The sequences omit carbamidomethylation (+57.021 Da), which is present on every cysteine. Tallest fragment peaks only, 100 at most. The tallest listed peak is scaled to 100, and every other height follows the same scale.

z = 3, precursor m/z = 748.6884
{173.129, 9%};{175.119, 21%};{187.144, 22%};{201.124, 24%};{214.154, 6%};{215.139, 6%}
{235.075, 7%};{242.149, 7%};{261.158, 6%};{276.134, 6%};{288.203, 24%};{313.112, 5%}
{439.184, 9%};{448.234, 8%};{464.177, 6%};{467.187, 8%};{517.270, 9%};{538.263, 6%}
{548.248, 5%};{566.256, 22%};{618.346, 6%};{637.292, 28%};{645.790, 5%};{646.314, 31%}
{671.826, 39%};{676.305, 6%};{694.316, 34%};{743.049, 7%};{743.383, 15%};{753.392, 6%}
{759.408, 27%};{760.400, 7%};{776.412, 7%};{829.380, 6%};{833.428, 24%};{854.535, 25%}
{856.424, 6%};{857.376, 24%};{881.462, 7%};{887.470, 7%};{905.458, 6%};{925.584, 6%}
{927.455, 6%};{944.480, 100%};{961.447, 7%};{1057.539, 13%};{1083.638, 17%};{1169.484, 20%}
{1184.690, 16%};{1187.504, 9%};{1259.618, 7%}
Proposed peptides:
1. [+42.0106]-HSAEVAGYQDSIGQLENDLR: 0.85
2. none of these: 0.15
Mods: acetylation on the N-terminus | Theoretical neutral mass: 2243.0455 Da | Share of listed intensity explained: 57% | Cleavages seen: 12 of 19 | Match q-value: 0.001 | Protein's organism: Homo sapiens | Measured neutral mass: 2243.043 Da | Order not fixed by the main ion series: H1-E4, D10-S11, G13-L15, N17-D18
Interpreted peaks: 173.129: int. SI-CO, 175.119: y1, 201.124: int. SI, 214.154: int. QL-CO, 242.149: int. QL, 288.203: y2, 464.177: int. GYQD, 467.187: b4, 517.270: y4, 538.263: a5, 548.248: b5-H2O, 566.256: b5, 637.292: b6, 646.314: y5, 676.305: b7-H2O, 694.316: b7, 829.380: a8, 857.376: b8, 927.455: y8-NH3, 944.480: y8, 1169.484: b11-H2O, 1187.504: b11, 1259.618: y11

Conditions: Organisms in this study: Homo sapiens and Mus musculus. Experimental condition: material: fetal cortex; time: third trimester; extract: postsynaptic density fraction. Digested with trypsin. Precursors were fragmented using HCD; instrument: Q Exactive.